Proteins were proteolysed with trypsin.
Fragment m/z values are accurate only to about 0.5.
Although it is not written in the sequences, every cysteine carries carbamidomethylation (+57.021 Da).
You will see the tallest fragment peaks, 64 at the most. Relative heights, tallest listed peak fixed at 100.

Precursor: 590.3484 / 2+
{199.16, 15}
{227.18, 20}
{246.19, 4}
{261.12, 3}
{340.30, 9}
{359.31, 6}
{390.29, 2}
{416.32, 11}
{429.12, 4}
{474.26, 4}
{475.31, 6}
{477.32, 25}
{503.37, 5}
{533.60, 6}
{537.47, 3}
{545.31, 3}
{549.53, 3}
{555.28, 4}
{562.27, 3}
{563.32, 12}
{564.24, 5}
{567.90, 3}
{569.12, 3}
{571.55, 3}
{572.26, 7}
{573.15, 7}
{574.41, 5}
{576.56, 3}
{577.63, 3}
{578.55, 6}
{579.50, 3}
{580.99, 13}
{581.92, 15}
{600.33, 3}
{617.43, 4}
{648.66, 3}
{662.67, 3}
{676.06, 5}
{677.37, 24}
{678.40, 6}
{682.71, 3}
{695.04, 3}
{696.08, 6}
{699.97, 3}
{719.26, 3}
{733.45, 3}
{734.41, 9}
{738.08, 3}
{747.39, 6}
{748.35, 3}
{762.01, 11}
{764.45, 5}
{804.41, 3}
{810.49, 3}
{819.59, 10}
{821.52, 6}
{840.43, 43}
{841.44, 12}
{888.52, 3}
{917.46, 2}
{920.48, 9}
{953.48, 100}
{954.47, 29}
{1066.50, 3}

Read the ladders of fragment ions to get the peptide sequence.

Neutral mass 1178.682 Da (precursor m/z 590.3484, 2+).

y ladder as read from the C-terminus, with water plus a proton (19.018) as the base:
y2 246.19: +227.17 = a gap, perhaps A + R, or K/Q + V, or L/I + N
y3 359.31: +113.12 = L/I
y4 416.32: +57.01 = G
y5 563.32: +147.00 = F
y6 677.37: +114.05 = N
y7 840.43: +163.06 = Y
y8 953.48: +113.05 = L/I
Difference between MH+ and the last y ion: 226.21 = a gap, perhaps E + P, or L/I + L/I

From a start of one proton (1.007), the b ions read from the N-terminal end:
b2 227.18: +226.17 = a gap, perhaps E + P, or L/I + L/I
b3 340.30: +113.12 = L/I
b4 503.37: +163.07 = Y
b5 617.43: +114.06 = N
b6 764.45: +147.02 = F
b7 821.52: +57.07 = G
Whole peptide (MH+, less water) minus the last b ion: 340.16 = a gap (residues unknown)

From these steps alone: [226.17]LYNFGL[227.17]. Any L could be I.

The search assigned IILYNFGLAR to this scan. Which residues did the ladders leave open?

II accounts for the 226.17 gap (calc. 226.168).
AR accounts for the 227.17 gap (calc. 227.138).
Peptide mass: 1178.681 Da (calculated).

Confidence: 99%
Fragment annotation:
  199.16 a2
  227.18 b2
  246.19 y2
  340.30 b3
  359.31 y3
  416.32 y4
  475.31 a4
  477.32 y8²⁺
  503.37 b4
  545.31 y5-H2O
  563.32 y5
  564.24 y5 isotope
  600.33 b5-NH3
  617.43 b5
  677.37 y6
  678.40 y6 isotope
  747.39 b6-NH3
  748.35 b6-NH3 isotope
  764.45 b6
  804.41 b7-NH3
  821.52 b7
  840.43 y7
  841.44 y7 isotope
  917.46 b8-NH3
  953.48 y8
  954.47 y8 isotope